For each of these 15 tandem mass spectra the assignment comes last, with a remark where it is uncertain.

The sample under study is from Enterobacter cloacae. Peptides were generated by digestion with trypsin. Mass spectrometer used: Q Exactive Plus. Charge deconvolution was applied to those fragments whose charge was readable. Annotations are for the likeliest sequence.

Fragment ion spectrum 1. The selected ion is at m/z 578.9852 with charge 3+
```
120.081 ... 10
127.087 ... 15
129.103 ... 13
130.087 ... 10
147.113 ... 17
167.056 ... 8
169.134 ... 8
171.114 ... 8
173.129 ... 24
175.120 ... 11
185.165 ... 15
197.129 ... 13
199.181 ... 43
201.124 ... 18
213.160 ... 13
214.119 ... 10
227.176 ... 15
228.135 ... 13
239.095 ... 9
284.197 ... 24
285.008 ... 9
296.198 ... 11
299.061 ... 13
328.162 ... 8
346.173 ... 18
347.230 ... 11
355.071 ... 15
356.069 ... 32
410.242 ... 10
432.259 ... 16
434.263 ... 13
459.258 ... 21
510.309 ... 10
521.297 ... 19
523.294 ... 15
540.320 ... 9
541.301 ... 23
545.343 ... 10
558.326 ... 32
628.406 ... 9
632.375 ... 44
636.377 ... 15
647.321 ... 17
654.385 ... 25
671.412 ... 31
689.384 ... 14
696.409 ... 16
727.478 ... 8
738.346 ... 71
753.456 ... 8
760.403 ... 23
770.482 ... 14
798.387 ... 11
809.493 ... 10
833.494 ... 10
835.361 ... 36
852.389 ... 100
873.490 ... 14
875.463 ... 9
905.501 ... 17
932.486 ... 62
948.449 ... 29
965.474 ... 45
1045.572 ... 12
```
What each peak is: y1 147.113; y3 347.230; y4 434.263; y5 521.297; y7 738.346; y8 852.389; y9 965.474; b3 346.173; b4 459.258; b5 558.326; b6 671.412; b7 770.482; y1-18 129.103; y1-17 130.087; y8-17 835.361; y9-17 948.449; b3-18 328.162; b5-18 540.320; b5-17 541.301; b6-17 654.385; b7-17 753.456; internal SL-28 173.129; internal LV-28 185.165; internal SL 201.124; internal LV 213.160; internal LN 228.135
Leading candidate: SSK[Carbamyl]LVLVLNC[Carbamidomethyl]GSSSLK
Est. probability: 90%

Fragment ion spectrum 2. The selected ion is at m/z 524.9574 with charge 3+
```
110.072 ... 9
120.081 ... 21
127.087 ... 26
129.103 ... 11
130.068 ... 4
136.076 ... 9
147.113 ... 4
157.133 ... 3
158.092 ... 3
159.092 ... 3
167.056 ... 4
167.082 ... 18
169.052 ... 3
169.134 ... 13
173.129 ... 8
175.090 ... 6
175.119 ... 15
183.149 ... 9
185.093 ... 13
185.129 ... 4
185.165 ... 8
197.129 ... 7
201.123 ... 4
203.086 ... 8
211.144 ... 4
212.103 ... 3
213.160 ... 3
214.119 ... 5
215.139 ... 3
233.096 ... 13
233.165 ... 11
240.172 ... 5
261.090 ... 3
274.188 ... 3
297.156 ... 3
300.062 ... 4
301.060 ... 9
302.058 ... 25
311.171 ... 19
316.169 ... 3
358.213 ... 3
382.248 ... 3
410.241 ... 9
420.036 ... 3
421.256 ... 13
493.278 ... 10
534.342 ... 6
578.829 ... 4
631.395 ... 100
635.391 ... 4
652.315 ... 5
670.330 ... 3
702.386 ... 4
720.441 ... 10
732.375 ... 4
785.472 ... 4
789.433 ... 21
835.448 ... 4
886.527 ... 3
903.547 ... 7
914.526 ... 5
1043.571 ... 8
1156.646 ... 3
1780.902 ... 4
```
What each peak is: y1 175.119; y2 274.188; y3 421.256; y4 534.342; y5 631.395; y7 903.547; b2 261.090; b6 670.330; y1-17 158.092; y6-17 785.472; b6-18 652.315; a2 233.096; internal PVN 311.171; internal PIF 358.213; internal K[Carbamyl]PI 382.248; internal PVNV 410.241; imm F 120.081
Leading candidate: EMPVNVTK[Carbamyl]PIFVR
Est. probability: 90%

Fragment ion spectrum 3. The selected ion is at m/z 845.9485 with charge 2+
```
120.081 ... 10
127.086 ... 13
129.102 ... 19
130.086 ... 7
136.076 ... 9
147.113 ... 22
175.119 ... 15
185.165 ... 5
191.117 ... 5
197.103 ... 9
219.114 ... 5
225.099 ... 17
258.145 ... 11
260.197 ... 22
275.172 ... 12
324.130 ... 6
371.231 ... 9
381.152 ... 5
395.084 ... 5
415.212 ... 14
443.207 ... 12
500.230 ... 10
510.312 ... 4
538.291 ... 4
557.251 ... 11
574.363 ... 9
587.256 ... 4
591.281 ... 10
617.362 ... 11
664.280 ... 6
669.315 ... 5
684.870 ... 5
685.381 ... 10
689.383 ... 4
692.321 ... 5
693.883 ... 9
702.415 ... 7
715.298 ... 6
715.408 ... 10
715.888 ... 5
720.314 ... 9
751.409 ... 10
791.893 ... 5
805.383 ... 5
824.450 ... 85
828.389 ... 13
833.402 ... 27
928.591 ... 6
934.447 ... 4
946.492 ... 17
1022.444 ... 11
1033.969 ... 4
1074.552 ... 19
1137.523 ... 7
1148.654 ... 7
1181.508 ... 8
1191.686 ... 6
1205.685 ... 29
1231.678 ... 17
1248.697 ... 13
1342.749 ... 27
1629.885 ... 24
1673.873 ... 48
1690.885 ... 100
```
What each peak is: y1 147.113; y2 260.197; y5 617.362; y10 1191.686; y11 1248.697; b2 219.114; b4 443.207; b5 500.230; b6 557.251; b7 720.314; b8 833.402; b9 946.492; b10 1074.552; y1-18 129.102; y1-17 130.086; y3-18 371.231; y11-17 1231.678; y12-17^2 684.870; a2 191.117; a4 415.212; a7 692.321; imm F 120.081; imm Y 136.076
Leading candidate: FASHGGYLLQGK[Carbamyl]ELK
Est. probability: 90%

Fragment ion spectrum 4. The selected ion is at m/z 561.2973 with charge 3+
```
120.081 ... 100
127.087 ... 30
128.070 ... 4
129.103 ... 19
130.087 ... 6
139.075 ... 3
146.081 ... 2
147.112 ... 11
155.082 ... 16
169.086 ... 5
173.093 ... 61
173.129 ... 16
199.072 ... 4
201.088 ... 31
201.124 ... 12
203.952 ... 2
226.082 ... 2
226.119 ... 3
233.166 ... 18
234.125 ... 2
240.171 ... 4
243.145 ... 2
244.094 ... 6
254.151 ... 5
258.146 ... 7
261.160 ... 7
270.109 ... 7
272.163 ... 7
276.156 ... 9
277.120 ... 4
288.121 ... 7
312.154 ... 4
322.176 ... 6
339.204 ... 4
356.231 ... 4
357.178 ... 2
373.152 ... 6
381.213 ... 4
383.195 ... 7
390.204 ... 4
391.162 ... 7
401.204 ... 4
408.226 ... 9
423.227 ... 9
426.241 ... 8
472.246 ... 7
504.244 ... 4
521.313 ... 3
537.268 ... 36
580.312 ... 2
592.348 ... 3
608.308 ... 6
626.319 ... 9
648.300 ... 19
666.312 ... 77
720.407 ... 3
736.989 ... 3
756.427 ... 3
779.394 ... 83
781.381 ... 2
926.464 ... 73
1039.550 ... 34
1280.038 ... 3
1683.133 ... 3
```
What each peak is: no ion series assigned
Leading candidate: no peptide assigned

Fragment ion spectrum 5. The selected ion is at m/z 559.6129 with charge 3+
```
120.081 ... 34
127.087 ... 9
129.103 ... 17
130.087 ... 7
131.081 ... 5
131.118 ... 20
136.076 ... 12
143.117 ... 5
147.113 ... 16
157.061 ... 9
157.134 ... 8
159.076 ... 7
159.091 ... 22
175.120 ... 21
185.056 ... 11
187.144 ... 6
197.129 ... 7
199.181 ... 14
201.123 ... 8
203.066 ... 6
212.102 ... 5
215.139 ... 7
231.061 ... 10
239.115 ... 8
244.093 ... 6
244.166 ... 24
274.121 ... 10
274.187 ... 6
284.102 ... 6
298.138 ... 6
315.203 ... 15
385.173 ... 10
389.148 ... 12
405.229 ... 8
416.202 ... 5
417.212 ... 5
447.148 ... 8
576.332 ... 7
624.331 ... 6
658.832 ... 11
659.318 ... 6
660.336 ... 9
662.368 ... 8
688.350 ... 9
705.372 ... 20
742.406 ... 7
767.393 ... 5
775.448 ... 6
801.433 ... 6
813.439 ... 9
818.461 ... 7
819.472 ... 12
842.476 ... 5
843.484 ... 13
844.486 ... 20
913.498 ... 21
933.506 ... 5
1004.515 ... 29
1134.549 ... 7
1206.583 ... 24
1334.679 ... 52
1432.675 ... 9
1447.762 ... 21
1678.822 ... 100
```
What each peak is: y1 175.120; y2 274.187; y3 405.229; y4 576.332; y5 705.372; y6 818.461; b2 159.076; y5-17 688.350; y6-17 801.433; a2 131.081
Leading candidate: ASSGLNEAEIEK[Carbamyl]MVR
Est. probability: 40%

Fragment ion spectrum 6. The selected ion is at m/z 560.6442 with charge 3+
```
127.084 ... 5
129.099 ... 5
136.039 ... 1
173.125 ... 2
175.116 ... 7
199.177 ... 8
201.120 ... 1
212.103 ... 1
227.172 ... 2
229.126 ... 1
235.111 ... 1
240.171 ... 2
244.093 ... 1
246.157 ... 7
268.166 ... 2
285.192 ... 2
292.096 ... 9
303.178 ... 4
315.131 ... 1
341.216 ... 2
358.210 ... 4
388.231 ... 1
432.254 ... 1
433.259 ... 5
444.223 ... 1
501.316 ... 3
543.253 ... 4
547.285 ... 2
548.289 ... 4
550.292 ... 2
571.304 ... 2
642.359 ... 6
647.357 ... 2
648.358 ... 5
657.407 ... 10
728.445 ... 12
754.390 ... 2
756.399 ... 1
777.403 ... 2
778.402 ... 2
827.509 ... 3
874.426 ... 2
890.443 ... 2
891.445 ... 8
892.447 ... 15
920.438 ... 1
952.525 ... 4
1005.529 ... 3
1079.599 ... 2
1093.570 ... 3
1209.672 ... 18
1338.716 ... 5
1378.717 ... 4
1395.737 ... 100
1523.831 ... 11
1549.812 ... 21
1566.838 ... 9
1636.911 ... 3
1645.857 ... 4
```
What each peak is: y2 303.178; y5 642.359; y6 756.399; y8 952.525; y10 1209.672; y11 1338.716; y12 1395.737; y13 1566.838; b2 285.192; y12-17 1378.717; y13-17 1549.812; b2-17 268.166; internal NP 212.103; internal GETR 444.223
Leading candidate: LK[Carbamyl]GETRPVNPLEQR
Est. probability: 85%

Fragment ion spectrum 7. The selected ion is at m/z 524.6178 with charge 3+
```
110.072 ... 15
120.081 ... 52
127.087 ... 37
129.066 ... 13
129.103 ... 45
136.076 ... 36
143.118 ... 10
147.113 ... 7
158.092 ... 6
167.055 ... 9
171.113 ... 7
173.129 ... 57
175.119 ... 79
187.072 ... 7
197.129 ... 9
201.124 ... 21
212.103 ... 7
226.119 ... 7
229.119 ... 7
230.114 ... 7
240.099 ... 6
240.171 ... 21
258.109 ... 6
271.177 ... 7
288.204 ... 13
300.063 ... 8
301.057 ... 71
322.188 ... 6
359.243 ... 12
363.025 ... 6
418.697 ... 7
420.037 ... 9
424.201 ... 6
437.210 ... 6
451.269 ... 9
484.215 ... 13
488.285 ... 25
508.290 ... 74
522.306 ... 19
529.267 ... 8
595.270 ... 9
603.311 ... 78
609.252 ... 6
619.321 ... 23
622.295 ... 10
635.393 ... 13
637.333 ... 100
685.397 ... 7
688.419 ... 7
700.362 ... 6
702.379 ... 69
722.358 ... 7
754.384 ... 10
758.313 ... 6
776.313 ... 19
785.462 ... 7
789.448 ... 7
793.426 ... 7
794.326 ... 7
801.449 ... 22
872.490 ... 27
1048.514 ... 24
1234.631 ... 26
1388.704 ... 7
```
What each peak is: y1 175.119; y3 359.243; y4 488.285; y5 603.311; y6 702.379; y7 801.449; y8 872.490; b2 201.124; b6 700.362; y1-17 158.092; a2 173.129
Leading candidate: TVDQAK[Carbamidomethyl]AVVDELAR
Est. probability: 35%
Close rivals: TVD[Carbamidomethyl]QAKAVVDELAR - 30%
Localization is not certain.

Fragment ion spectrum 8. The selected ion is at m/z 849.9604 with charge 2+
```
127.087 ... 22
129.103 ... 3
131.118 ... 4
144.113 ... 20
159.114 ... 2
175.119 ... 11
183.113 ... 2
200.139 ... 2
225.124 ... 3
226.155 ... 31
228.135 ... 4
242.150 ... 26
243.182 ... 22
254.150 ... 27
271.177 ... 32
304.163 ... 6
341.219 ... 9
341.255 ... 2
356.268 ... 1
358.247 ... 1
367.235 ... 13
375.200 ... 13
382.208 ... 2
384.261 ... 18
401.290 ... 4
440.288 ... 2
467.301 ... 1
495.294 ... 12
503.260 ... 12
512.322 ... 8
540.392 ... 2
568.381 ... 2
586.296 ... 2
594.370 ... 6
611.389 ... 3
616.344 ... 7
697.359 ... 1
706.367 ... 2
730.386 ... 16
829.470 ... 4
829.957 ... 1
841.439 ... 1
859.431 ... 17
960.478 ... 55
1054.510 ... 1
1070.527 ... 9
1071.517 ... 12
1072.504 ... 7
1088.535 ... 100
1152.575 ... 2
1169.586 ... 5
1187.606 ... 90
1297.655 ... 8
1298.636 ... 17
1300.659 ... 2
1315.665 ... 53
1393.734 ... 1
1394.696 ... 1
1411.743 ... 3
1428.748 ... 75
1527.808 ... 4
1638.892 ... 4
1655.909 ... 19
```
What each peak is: y1 175.119; y2 304.163; y3 375.200; y4 503.260; y5 616.344; y6 730.386; y7 859.431; y8 960.478; y9 1088.535; y10 1187.606; y11 1315.665; y12 1428.748; y13 1527.808; b2 271.177; b3 384.261; b4 512.322; b5 611.389; y9-18 1070.527; y9-17 1071.517; y10-18 1169.586; y11-18 1297.655; y11-17 1298.636; y12-17^2 706.367; b2-17 254.150; b3-17 367.235; b4-17 495.294; a1 144.113; a2 243.182; a3 356.268; internal QV-28 200.139; internal QV 228.135; internal LQ 242.150; internal VLQ 341.219; internal VLQV 440.288
Leading candidate: K[Carbamyl]VLQVQTENLQAER
Est. probability: 90%

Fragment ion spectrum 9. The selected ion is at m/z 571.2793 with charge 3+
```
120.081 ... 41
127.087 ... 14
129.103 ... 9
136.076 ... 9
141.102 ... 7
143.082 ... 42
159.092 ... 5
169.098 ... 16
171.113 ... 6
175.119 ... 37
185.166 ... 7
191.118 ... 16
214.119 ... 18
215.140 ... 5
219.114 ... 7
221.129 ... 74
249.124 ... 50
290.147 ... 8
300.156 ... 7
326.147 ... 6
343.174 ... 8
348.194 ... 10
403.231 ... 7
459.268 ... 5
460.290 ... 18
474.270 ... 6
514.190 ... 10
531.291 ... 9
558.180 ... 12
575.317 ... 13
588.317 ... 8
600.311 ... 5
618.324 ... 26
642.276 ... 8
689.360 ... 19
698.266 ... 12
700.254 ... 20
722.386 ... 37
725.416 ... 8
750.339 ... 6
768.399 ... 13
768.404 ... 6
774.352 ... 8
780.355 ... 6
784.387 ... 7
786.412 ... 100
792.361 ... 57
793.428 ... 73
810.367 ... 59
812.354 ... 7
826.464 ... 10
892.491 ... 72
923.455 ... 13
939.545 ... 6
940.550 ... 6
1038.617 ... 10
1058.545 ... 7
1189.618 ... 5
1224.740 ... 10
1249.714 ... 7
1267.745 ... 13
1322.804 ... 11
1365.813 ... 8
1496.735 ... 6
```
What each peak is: y1 175.119; y2 290.147; y3 403.231; y4 531.291; y5 618.324; y6 689.360; y7 786.412; b2 143.082; b3 214.119; b5 514.190; b7 700.254; y5-18 600.311; y7-18 768.399; b4-18 343.174; internal GEL 300.156; imm F 120.081
Leading candidate: AAAFEGELIPASQIDR with an aluminium ion in place of three protons (+23.958 Da) (unlocalised)
Est. probability: 90%

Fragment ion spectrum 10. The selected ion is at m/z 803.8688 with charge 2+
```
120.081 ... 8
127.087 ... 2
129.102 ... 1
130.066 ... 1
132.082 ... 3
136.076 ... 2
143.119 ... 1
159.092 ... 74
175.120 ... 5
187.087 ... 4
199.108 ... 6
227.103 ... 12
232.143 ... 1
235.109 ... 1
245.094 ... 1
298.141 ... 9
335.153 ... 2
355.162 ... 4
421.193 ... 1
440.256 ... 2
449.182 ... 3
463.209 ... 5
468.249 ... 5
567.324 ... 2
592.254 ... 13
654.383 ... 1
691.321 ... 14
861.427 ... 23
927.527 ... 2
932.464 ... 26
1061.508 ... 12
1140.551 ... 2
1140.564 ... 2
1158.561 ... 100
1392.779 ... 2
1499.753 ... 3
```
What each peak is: y1 175.120; y2 335.153; y3 463.209; y4 592.254; y5 691.321; y7 861.427; y8 932.464; y9 1061.508; y10 1158.561; b3 449.182; y10-18 1140.551; b2-18 245.094; a2 235.109; internal PE-28 199.108; internal PE 227.103; internal PEA 298.141; internal PEAG 355.162; internal PEAGL 468.249; imm F 120.081; imm W 159.092
Leading candidate: [Formyl]-SFWPEAGLVEQC[Carbamidomethyl]R
Est. probability: 70%
Close rivals: S[Formyl]FWPEAGLVEQC[Carbamidomethyl]R - 15%
Localization is not certain.

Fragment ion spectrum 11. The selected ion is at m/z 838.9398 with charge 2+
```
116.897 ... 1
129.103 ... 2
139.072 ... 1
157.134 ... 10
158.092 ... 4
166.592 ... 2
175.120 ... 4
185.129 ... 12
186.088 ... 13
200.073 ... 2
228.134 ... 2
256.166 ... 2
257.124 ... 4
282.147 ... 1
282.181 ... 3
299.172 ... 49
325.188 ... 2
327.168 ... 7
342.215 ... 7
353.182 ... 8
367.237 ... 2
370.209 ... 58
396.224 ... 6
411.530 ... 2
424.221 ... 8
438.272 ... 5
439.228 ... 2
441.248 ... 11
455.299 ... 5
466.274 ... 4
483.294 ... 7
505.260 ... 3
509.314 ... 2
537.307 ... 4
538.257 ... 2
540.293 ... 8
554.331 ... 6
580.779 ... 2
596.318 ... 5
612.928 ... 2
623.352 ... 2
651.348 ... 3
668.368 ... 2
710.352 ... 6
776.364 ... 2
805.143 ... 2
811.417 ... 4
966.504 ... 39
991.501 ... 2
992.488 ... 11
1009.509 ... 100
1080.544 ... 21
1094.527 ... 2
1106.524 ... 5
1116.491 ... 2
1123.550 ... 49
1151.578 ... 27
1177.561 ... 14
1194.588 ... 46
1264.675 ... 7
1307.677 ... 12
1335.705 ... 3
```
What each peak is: y1 175.120; y4 596.318; y5 710.352; y8 1009.509; y8^2 505.260; y9 1123.550; y10 1194.588; y11 1307.677; b2 185.129; b3 299.172; b4 370.209; b5 483.294; b6 554.331; b7 668.368; y1-17 158.092; y8-18 991.501; y8-17 992.488; y9-17 1106.524; y10-17 1177.561; b3-17 282.147; b4-17 353.182; b6-17 537.307; b7-17 651.348; b12-17 1151.578; a2 157.134; a4 342.215; a5 455.299; internal NA 186.088; internal IN 228.134; internal ALA 256.166; internal LANP 396.224
Leading candidate: AINALANPTTNSYK[Carbamyl]R
Est. probability: 90%

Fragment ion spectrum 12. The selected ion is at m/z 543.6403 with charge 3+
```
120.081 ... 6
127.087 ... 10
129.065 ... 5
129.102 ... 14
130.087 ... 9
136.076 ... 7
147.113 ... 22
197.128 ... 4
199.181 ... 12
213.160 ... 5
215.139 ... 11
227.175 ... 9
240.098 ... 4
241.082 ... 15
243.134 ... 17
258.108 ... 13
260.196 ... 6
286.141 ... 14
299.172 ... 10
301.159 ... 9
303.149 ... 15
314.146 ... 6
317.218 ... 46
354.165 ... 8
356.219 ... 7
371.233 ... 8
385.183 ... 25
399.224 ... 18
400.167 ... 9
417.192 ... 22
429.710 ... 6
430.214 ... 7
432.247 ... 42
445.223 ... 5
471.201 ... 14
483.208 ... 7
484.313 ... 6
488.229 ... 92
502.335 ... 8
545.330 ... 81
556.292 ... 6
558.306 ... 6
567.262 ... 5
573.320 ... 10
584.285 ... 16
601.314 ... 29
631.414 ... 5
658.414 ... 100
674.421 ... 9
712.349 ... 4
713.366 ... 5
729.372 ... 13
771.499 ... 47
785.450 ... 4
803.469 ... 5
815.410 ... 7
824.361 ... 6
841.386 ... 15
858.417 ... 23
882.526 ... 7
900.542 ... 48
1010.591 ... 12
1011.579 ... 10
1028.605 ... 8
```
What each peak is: y1 147.113; y2 260.196; y3 317.218; y4 432.247; y5 545.330; y6 658.414; y7 771.499; y8 900.542; y9 1028.605; b2 303.149; b3 417.192; b4 488.229; b5 601.314; b5^2 301.159; b6 729.372; b7 858.417; b7^2 429.710; y1-18 129.102; y1-17 130.087; y8-18 882.526; y9-18 1010.591; y9-17 1011.579; b3-17 400.167; b4-17 471.201; b5-17 584.285; b6-17 712.349; b7-17 841.386; a5 573.320; internal LI-28 199.181; internal EL-28 215.139; internal LI 227.175; internal QE-18 240.098; internal EL 243.134; internal QE 258.108; internal IDG 286.141; internal NAL 299.172; internal ELI 356.219; internal IIDG 399.224
Leading candidate: MK[Carbamyl]NALQELIIDGIK
Est. probability: 70%
Close rivals: [Carbamyl]-MKNALQELIIDGIK - 20%
Localization is not certain.

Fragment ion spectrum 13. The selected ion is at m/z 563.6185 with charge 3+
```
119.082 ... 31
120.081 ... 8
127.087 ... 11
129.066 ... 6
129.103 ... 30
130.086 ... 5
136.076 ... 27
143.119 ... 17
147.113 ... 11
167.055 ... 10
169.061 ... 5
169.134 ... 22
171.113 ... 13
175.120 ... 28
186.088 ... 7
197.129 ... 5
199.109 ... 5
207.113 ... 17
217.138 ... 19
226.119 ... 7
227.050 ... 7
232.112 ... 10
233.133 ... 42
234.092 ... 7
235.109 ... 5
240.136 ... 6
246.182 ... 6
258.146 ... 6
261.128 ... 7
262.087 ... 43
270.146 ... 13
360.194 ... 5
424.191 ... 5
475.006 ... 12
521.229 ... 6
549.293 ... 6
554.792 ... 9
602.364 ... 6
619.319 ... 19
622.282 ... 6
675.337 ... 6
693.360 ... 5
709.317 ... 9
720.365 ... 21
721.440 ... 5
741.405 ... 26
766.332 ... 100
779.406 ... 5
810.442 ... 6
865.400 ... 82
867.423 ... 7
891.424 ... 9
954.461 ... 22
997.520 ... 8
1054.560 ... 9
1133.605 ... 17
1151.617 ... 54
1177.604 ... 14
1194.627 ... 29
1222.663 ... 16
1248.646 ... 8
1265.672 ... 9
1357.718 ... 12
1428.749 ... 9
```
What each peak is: y1 147.113; y2 246.182; y5 602.364; y9^2 549.293; y10 1194.627; y11 1265.672; y12 1428.749; b2 261.128; b3 424.191; y1-18 129.103; y1-17 130.086; y10-17 1177.604; y11-17 1248.646; b2-64 197.129; b3-64 360.194; a2 233.133; imm Y 136.076
Leading candidate: M[Oxidation]IYAPTQEHGK[Carbamyl]QVK
Est. probability: 75%

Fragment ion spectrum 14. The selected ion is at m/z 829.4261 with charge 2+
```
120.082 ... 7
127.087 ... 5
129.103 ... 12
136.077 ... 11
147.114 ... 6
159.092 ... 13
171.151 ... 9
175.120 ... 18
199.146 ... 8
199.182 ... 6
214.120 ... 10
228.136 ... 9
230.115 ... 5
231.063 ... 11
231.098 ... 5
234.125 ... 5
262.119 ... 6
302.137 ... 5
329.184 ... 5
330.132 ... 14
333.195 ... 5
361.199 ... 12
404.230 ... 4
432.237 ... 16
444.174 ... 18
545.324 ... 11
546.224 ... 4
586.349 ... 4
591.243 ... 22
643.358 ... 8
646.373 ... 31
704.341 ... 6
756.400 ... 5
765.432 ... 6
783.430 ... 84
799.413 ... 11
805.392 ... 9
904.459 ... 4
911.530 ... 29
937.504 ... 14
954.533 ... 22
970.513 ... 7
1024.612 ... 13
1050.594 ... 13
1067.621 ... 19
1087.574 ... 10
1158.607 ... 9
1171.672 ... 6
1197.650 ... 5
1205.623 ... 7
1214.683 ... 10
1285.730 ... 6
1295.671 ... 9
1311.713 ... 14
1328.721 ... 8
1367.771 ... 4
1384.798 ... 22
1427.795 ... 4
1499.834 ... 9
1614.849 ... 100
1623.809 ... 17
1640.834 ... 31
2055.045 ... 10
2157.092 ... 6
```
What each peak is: y1 175.120; y2 361.199; y3 432.237; y4 545.324; y5 646.373; y6 783.430; y7 954.533; y8 1067.621; y9 1214.683; y10 1328.721; y11 1427.795; b2 231.063; b3 330.132; b4 444.174; b5 591.243; y7-17 937.504; y8-17 1050.594; y9-17 1197.650; y10-17 1311.713; a3 302.137; internal VN 214.120; internal NF-28 234.125; internal NF 262.119; imm F 120.082; imm W 159.092
Leading candidate: DDVNFLK[Carbamyl]HTLAWR
Est. probability: 90%

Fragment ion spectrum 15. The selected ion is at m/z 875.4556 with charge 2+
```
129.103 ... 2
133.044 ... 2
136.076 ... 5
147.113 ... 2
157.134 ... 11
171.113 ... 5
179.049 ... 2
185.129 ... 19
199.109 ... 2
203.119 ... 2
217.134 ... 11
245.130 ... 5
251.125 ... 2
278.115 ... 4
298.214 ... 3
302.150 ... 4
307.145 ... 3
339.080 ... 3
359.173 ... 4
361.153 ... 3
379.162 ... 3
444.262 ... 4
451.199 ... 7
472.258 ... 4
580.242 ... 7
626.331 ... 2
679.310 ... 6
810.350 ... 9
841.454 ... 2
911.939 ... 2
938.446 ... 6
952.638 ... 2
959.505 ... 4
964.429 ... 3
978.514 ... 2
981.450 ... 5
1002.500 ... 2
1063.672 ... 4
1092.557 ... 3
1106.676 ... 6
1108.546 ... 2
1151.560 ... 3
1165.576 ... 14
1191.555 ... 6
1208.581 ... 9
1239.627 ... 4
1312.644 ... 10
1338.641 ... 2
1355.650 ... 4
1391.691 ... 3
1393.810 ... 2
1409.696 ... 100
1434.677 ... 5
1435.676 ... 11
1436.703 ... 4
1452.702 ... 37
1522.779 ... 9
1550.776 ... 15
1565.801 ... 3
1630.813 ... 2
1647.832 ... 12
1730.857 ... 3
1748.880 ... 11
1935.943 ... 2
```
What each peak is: y1 147.113; y2 307.145; y4 451.199; y5 580.242; y6 679.310; y7 810.350; y8 981.450; y10 1151.560; y11 1208.581; y12 1355.650; y13 1452.702; y14 1565.801; b2 185.129; b3 298.214; y1-18 129.103; y8-17 964.429; y11-17 1191.555; y13-17 1435.676; a2 157.134; internal PFG 302.150; internal PFGG 359.173; internal PFGGI 472.258; imm C(cam) 133.044
Leading candidate: AIIPFGGIK[Carbamyl]MVEGSC[Carbamidomethyl]K
Est. probability: 90%